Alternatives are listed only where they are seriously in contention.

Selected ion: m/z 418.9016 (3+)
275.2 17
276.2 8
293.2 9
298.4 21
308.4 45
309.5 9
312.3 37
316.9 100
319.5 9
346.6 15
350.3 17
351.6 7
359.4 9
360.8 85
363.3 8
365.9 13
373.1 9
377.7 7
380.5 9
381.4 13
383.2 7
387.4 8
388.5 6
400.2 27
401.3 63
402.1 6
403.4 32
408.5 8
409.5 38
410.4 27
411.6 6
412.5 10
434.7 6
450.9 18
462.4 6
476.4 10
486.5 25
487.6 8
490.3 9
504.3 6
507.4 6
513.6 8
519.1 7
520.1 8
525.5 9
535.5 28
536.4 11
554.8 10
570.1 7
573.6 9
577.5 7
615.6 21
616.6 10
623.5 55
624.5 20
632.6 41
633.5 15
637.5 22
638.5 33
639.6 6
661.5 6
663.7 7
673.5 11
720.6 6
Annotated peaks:
  275.2 y2
  312.3 b5++
  316.9 y5++
  360.8 b6++
  476.4 b4
  535.5 y4
  536.4 y4 13C
  554.8 y9++ or b9++
  623.5 b5
  624.5 b5 13C
  632.6 y5
  633.5 y5 13C
  720.6 b6
Candidate sequences:
1. FKAEFPIFQK, probability 0.90
Modified residues: none; Calculated monoisotopic mass: 1253.6808 Da; Error: +1.7 ppm; Intensity explained: 38%; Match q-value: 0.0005; From protein: Glutathione peroxidase (SELMODRAFT_140057, D8QNI9); Position in protein: 91-100; Observed mass: 1253.683 Da; Order not shown by the fragments: F1-E4, I7-F8, Q9-K10

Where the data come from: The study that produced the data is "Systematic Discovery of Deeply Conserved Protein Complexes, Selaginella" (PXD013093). This sample is of Selaginella moellendorffii origin. Sample conditions: run type: fraction series; material: green tissue; extract: native protein extract, size exclusion chromatography; fraction: SEC fraction 20. The sample was digested using trypsin. Mass spectrometer used: Orbitrap Fusion Lumos. Fragment m/z values are accurate only to about 0.5.